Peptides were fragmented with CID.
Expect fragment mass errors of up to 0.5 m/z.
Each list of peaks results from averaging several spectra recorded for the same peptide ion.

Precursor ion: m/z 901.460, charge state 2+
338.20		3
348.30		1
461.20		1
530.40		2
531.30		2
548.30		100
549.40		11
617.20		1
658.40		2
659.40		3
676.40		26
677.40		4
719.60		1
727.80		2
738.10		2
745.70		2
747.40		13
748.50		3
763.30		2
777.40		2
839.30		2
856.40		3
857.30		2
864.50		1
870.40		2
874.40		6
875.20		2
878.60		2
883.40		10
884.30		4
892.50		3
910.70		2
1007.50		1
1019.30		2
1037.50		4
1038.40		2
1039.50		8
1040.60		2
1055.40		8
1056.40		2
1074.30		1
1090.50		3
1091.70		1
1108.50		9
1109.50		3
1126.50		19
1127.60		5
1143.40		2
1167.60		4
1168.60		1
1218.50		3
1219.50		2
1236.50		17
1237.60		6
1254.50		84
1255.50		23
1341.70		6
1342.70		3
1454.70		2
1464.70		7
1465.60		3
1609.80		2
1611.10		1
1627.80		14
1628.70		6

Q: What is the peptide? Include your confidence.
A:
- TFVLSSQEYAQPLYR - very strong, 99%

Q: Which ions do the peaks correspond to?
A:
mz,ion
548.30,y4 or b5
1254.50,y10
676.40,y5
1255.50,y10 13C
1126.50,b10
1236.50,b11-H2O or y10-H2O
1627.80,b14
747.40,y6
1108.50,b10-H2O
1039.50,y8
1055.40,b9
1464.70,b13
1341.70,y11
1628.70,b14 13C
874.40,b8-H2O
1127.60,b10 13C
677.40,y5 13C
1037.50,b9-H2O
1167.60,y9
338.20,y2
1465.60,b13 13C
659.40,y5-NH3
748.50,y6 13C
1342.70,y11 13C
777.40,y13 2+
727.80,y12 2+
763.30,b7
1040.60,y8 13C
1056.40,b9 13C
658.40,y5-H2O
1609.80,b14-H2O
1168.60,y9 13C

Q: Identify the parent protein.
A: UPF0039 protein C11D3.02c (SPAC11D3.02c, Q10081), residues 111 to 125.

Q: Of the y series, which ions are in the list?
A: y2, y5, y6, y8, y9, y10, y11, y12 and y13.

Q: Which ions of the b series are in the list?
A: b7, b9, b10, b13 and b14.